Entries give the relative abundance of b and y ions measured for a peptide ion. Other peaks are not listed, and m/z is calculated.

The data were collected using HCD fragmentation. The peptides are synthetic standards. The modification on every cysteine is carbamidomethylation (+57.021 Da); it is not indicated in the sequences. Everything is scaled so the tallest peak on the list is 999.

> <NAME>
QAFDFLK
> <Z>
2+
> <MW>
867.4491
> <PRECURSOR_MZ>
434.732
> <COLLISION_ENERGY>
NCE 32
147.1128 | 999 "y1"
200.1030 | 67 "b2"
260.1969 | 576 "y2"
335.1840 | 124 "y5²⁺"
347.1714 | 20 "b3"
407.2653 | 693 "y3"
462.1983 | 21 "b4"
522.2922 | 921 "y4"
609.2667 | 6 "b5"
669.3607 | 575 "y5"
722.3508 | 22 "b6"
740.3978 | 144 "y6"

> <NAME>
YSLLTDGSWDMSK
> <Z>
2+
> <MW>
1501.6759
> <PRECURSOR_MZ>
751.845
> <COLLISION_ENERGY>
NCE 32
147.1128 | 130 "y1"
234.1448 | 189 "y2"
251.1026 | 373 "b2"
364.1867 | 228 "b3"
365.1853 | 258 "y3"
480.2122 | 219 "y4"
578.3184 | 27 "b5"
666.2916 | 140 "y5"
753.3236 | 69 "y6"
810.3451 | 429 "y7"
925.3720 | 380 "y8"
1026.4197 | 999 "y9"
1139.5038 | 391 "y10"
1252.5878 | 138 "y11"
1339.6199 | 103 "y12"

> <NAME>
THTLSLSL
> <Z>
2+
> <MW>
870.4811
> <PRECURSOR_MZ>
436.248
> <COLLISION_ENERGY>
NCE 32
110.0706 | 93 "H immonium"
132.1019 | 999 "y1"
219.1339 | 755 "y2"
239.1139 | 713 "b2"
340.1616 | 394 "b3"
453.2456 | 164 "b4"
540.2776 | 340 "b5"
653.3617 | 115 "b6"
740.3937 | 91 "b7"

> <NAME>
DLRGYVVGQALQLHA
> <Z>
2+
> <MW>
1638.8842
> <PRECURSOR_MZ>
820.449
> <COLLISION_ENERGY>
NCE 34
227.1139 | 999 "y2"
229.1183 | 265 "b2"
340.1979 | 225 "y3"
494.7642 | 127 "b9²⁺"
530.2827 | 206 "b10²⁺"
704.3726 | 166 "b6"
707.3961 | 87 "b13²⁺"
762.9359 | 253 "y14²⁺"
775.9255 | 78 "b14²⁺"
803.4410 | 241 "b7"
837.4577 | 102 "y8"
988.5211 | 125 "b9"
1059.5582 | 288 "b10"
1172.6422 | 179 "b11"
1300.7008 | 221 "b12"
1413.7849 | 215 "b13"

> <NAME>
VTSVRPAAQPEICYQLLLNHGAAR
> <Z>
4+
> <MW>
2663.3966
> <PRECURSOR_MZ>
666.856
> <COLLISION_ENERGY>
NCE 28
175.1190 | 50 "y1"
201.1234 | 426 "b2"
246.1561 | 26 "y2"
256.1404 | 18 "y5²⁺"
272.1661 | 12 "b5²⁺"
313.1619 | 30 "y6²⁺"
317.1932 | 13 "y3"
369.7039 | 50 "y7²⁺"
374.2146 | 126 "y4"
391.7296 | 48 "b8²⁺"
426.2459 | 46 "y8²⁺"
455.7589 | 327 "b9²⁺"
472.5786 | 31 "y12³⁺"
482.7880 | 57 "y9²⁺"
504.2853 | 13 "b10²⁺"
510.2733 | 35 "y13³⁺"
511.2736 | 118 "y5"
543.3250 | 54 "b5"
546.8173 | 58 "y10²⁺"
568.8066 | 72 "b11²⁺"
585.6384 | 906 "y15³⁺"
625.3165 | 205 "y6"
628.3489 | 203 "y11²⁺"
708.0336 | 18 "y19³⁺"
708.3643 | 397 "y12²⁺"
711.4148 | 79 "b7"
738.4006 | 225 "y7"
760.0673 | 46 "y20³⁺"
764.9063 | 382 "y13²⁺"
782.4519 | 281 "b8"
793.0901 | 64 "y21³⁺"
822.1008 | 861 "y22³⁺"
829.4276 | 130 "y14²⁺"
851.4846 | 174 "y8"
855.7833 | 440 "y23³⁺"
877.9540 | 999 "y15²⁺"
907.4669 | 47 "b16²⁺"
910.5105 | 571 "b9"
964.5687 | 96 "y9"
1092.6272 | 44 "y10"
1136.6058 | 41 "b11"
1255.6906 | 39 "y11"
1415.7212 | 28 "y12"

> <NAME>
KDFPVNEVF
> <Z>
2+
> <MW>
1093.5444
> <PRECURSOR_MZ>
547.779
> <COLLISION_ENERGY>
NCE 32
166.0863 | 999 "y1"
244.1292 | 61 "b2"
244.6288 | 13 "b4²⁺"
265.1547 | 122 "y2"
294.1630 | 17 "b5²⁺"
351.1845 | 38 "b6²⁺"
391.1976 | 235 "b3"
415.7058 | 106 "b7²⁺"
488.2504 | 131 "b4"
587.3188 | 312 "b5"
701.3617 | 370 "b6"
704.3614 | 22 "y6"
830.4043 | 891 "b7"
929.4727 | 230 "b8"

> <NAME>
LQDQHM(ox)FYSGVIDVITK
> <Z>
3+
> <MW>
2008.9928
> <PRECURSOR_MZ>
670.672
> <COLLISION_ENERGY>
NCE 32
147.1128 | 255 "y1"
242.1499 | 530 "b2"
248.1605 | 772 "y2"
311.6508 | 88 "b5²⁺"
344.7156 | 47 "y6²⁺"
357.1768 | 95 "b3"
361.2445 | 490 "y3"
385.1685 | 219 "b6²⁺"
394.2498 | 20 "y7²⁺"
458.7027 | 111 "b7²⁺"
460.3130 | 506 "y4"
540.2344 | 24 "b8²⁺"
575.3399 | 601 "y5"
583.7504 | 40 "b9²⁺"
612.2611 | 81 "b10²⁺"
622.2944 | 143 "b5"
661.7953 | 60 "b11²⁺"
688.4240 | 939 "y6"
763.3896 | 127 "y13²⁺"
769.3298 | 218 "b6"
775.8508 | 41 "b13²⁺"
787.4924 | 142 "y7"
827.4189 | 21 "y14²⁺"
844.5139 | 650 "y8"
884.9324 | 172 "y15²⁺"
916.3982 | 320 "b7"
931.5459 | 999 "y9"
948.9617 | 42 "y16²⁺"
1079.4615 | 92 "b8"
1094.6093 | 235 "y10"
1223.5150 | 84 "b10"
1241.6776 | 154 "y11"
1322.5834 | 47 "b11"
1388.7130 | 52 "y12"

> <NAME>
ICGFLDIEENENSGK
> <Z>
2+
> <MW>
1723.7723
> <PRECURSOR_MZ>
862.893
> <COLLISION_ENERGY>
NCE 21
147.1128 | 38 "y1"
204.1343 | 113 "y2"
274.1220 | 999 "b2"
291.1663 | 142 "y3"
331.1435 | 322 "b3"
405.2092 | 161 "y4"
478.2119 | 799 "b4"
534.2518 | 89 "y5"
591.2960 | 441 "b5"
624.2911 | 19 "y11²⁺"
648.2947 | 237 "y6"
697.8253 | 15 "y12²⁺"
706.3229 | 450 "b6"
726.3361 | 106 "y13²⁺"
777.3373 | 375 "y7"
806.3514 | 779 "y14²⁺"
819.4069 | 386 "b7"
906.3799 | 955 "y8"
948.4495 | 147 "b8"
1019.4640 | 408 "y9"
1077.4921 | 86 "b9"
1134.4910 | 911 "y10"
1191.5350 | 28 "b10"
1247.5750 | 596 "y11"
1320.5776 | 59 "b11"
1394.6434 | 123 "y12"
1434.6206 | 62 "b12"
1451.6649 | 779 "y13"
1521.6526 | 30 "b13"
1578.6741 | 7 "b14"
1611.6956 | 17 "y14"

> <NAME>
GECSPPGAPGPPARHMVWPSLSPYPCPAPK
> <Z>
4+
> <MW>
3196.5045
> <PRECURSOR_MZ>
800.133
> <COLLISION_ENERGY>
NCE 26
147.1128 | 77 "y1"
187.0713 | 280 "b2"
244.1656 | 198 "y2"
335.1731 | 194 "y6²⁺"
347.1020 | 318 "b3"
412.2554 | 155 "y4"
434.1340 | 157 "b4"
465.2311 | 393 "y8²⁺"
508.7471 | 149 "y9²⁺"
531.1868 | 53 "b5"
572.2861 | 76 "y5"
657.3315 | 187 "y12²⁺"
669.3389 | 937 "y6"
750.3712 | 151 "y13²⁺"
756.2981 | 94 "b8"
763.3871 | 75 "y20³⁺"
782.3942 | 145 "y21³⁺"
789.3771 | 120 "b23³⁺"
799.9054 | 527 "y14²⁺"
832.4022 | 186 "y7"
849.8956 | 211 "b17²⁺"
857.4313 | 78 "y24³⁺"
922.1332 | 675 "y26³⁺"
929.4550 | 999 "y8"
942.9352 | 152 "b18²⁺"
1016.4870 | 245 "y9"
1091.5197 | 134 "b21²⁺"
1129.5710 | 94 "y10"
1135.0356 | 163 "b22²⁺"
1221.6141 | 127 "y22²⁺"
1313.6559 | 170 "y12"

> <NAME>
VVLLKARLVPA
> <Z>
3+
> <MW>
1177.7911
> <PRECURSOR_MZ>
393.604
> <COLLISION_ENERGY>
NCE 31
187.1077 | 999 "y2"
199.1441 | 411 "b2"
390.7763 | 303 "b7²⁺"
626.3984 | 197 "y6"
754.4934 | 385 "y7"
867.5775 | 190 "y8"
893.6295 | 141 "b8"

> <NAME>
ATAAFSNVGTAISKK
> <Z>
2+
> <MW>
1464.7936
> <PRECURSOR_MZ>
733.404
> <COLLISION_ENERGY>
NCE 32
147.1128 | 178 "y1"
173.0921 | 274 "b2"
244.1292 | 379 "b3"
275.2078 | 99 "y2"
315.1663 | 475 "b4"
362.2398 | 350 "y3"
459.2744 | 16 "y9²⁺"
462.2347 | 98 "b5"
502.7904 | 89 "y10²⁺"
546.3610 | 125 "y5"
549.2667 | 23 "b6"
576.3246 | 210 "y11²⁺"
611.8431 | 232 "y12²⁺"
697.8856 | 99 "y14²⁺"
704.4301 | 721 "y7"
762.3781 | 77 "b8"
803.4985 | 264 "y8"
819.3995 | 17 "b9"
917.5414 | 334 "y9"
920.4472 | 18 "b10"
1004.5735 | 999 "y10"
1151.6418 | 642 "y11"
1222.6790 | 216 "y12"
1293.7162 | 198 "y13"

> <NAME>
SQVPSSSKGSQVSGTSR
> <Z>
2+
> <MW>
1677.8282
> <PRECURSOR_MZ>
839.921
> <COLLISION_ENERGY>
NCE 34
175.1190 | 34 "y1"
216.0979 | 940 "b2"
315.1663 | 123 "b3"
420.2201 | 34 "y4"
503.7674 | 46 "y10²⁺"
507.2521 | 102 "y5"
547.2834 | 38 "y11²⁺"
590.7994 | 64 "y12²⁺"
606.3206 | 60 "y6"
634.3155 | 113 "y13²⁺"
682.8419 | 999 "y14²⁺"
732.3761 | 188 "y15²⁺"
734.3792 | 43 "y7"
821.4112 | 76 "y8"
878.4326 | 360 "y9"
1006.5276 | 115 "y10"
1093.5596 | 116 "y11"
1180.5917 | 90 "y12"
1267.6237 | 127 "y13"
1364.6764 | 945 "y14"
1463.7449 | 37 "y15"